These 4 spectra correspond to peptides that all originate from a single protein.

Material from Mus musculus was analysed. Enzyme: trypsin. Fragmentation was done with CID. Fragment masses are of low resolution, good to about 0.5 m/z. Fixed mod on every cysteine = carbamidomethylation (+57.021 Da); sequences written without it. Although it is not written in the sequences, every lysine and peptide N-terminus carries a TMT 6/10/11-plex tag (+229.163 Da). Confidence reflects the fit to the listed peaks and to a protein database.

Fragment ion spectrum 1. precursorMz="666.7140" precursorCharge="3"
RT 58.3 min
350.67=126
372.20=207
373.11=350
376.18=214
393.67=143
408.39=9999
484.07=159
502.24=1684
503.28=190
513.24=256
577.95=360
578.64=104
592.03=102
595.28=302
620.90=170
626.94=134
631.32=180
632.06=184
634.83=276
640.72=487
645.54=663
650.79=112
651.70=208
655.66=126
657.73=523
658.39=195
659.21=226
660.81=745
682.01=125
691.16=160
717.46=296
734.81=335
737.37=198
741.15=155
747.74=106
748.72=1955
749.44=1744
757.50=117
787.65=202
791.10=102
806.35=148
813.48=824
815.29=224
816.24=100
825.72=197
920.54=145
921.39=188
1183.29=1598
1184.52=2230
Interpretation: KLDPLENLDEPTR (almost certain, 99%)
Ions assigned: y3 (373.11), b3²⁺ (408.39), y4 (502.24), y4 iso1 (503.28), b5²⁺ (513.24), b6²⁺ (577.95), b7²⁺ (634.83), y11-H2O²⁺ (640.72), prec-H2O³⁺ (660.81), b9²⁺ (748.72), b10²⁺ (813.48), b3 (815.29), b3 iso1 (816.24), y10 (1183.29)

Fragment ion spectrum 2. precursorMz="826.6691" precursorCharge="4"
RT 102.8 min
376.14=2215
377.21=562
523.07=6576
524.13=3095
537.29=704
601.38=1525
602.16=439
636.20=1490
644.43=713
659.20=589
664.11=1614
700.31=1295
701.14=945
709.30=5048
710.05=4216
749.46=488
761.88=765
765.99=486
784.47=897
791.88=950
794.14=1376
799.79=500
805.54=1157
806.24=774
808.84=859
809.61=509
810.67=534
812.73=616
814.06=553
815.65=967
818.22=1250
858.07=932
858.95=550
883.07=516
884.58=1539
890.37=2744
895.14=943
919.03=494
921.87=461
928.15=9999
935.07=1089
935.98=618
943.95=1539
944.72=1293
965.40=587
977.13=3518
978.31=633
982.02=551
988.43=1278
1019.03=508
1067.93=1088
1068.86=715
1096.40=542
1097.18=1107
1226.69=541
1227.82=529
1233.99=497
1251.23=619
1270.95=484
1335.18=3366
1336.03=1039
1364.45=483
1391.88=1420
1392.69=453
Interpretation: HFLLDFAQSEPAQNFCGPYSELFK (almost certain, 99%)
Ions assigned: y1 (376.14), y1 iso1 (377.21), y2 (523.07), y2 iso1 (524.13), b7²⁺ (537.29), b8²⁺ (601.38), y3 (636.20), b10²⁺ (709.30), b12-H2O²⁺ (784.47), y13²⁺ (895.14), y14²⁺ (943.95), b15²⁺ (988.43), b16²⁺ (1067.93), b17²⁺ (1096.40), b19²⁺ (1226.69)

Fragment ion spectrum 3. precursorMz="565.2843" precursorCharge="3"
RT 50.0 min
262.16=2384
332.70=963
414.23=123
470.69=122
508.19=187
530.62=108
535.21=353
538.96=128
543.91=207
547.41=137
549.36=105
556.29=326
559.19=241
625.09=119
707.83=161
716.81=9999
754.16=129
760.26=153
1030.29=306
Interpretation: RYDYLEFTDSR (almost certain, 99%)
Ions assigned: y2 (262.16), b3²⁺ (332.70), b6²⁺ (535.21), prec-H2O³⁺ (559.19), y5 (625.09), b9²⁺ (716.81), y6 (754.16), y8 (1030.29)

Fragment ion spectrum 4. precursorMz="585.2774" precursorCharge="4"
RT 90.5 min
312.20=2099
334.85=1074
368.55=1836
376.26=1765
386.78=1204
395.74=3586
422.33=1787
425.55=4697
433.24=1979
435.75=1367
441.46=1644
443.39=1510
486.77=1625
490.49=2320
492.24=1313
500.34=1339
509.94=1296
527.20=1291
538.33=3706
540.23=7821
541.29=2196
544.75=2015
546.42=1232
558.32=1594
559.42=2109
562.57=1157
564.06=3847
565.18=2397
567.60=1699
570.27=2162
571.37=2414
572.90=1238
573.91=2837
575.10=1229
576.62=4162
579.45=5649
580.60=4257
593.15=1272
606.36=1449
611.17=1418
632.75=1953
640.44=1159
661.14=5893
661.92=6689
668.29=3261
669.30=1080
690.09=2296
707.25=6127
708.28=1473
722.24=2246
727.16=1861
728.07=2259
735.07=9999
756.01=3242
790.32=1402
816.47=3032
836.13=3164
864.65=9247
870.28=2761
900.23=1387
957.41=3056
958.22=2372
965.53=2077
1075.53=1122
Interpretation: DFTNYFGHLEGCGADLHR (almost certain, 99%)
Ions assigned: y2 (312.20), y6²⁺ (334.85), y12³⁺ (441.46), y8²⁺ (443.39), b2 (492.24), y4 (540.23), y4 iso1 (541.29), y14³⁺ (544.75), y10²⁺ (564.06), b3 or y5-H2O (593.15), b8²⁺ (606.36), y5 (611.17), y11²⁺ (632.75), y12²⁺ (661.14), y6 (668.29), y6 iso1 (669.30), b4 (707.25), b4 iso1 (708.28), b10²⁺ (727.16), y13²⁺ (735.07), b11²⁺ (756.01), y14²⁺ (816.47), b12²⁺ (836.13), b13²⁺ (864.65), b5 (870.28), b14²⁺ (900.23), b15²⁺ (957.41)

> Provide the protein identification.
Zinc finger ZZ-type and EF-hand domain-containing protein 1 (Zzef1, Q5SSH7).